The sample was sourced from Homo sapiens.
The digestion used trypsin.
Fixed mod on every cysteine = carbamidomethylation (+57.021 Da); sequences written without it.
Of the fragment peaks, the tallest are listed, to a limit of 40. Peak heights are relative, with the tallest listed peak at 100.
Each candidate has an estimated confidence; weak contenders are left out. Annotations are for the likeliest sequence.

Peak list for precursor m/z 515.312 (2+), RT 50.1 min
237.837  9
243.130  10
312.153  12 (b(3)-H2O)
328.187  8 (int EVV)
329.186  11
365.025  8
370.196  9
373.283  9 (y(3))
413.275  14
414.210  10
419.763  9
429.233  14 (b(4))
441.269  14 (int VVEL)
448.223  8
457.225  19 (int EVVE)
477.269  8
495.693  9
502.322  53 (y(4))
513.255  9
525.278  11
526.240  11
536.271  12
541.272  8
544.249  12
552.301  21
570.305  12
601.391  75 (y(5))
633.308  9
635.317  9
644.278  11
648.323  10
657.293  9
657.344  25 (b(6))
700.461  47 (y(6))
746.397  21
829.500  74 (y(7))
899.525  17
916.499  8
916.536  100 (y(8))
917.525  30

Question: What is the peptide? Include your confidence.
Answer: ISEVVELLK
Certainty: 99%

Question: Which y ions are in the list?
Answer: y3, y4, y5, y6, y7 and y8.